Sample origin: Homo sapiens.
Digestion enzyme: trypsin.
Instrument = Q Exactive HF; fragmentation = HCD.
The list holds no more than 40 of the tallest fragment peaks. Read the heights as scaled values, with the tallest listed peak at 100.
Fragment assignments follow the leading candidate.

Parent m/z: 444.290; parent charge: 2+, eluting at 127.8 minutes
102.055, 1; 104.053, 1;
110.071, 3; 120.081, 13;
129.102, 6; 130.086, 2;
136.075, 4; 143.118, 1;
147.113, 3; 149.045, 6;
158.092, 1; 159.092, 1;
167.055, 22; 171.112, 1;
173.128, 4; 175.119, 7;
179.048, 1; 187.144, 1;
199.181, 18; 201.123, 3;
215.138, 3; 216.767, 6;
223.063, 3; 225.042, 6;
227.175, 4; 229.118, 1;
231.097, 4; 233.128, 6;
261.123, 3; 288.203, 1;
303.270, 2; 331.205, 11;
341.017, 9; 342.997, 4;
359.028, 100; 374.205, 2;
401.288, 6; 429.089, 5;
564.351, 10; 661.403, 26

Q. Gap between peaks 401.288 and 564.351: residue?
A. Observed difference: 163.063. Matching residue: tyrosine (Y). Residue mass: 163.063.

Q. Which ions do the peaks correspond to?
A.
136.075,imm(Y)
158.092,y1-NH3
175.119,y1
199.181,a2
227.175,b2
288.203,y2
331.205,y5(2+)
374.205,int IPY
401.288,y3
564.351,y4
661.403,y5

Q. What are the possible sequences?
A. IIPYLLR
Confidence in the match: 95%
Not ruled out: none

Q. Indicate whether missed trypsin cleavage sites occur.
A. No.

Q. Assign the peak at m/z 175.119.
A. Peak m/z 175.119 -> y1: the last residue (R), charge 1+.

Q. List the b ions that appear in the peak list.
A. b2.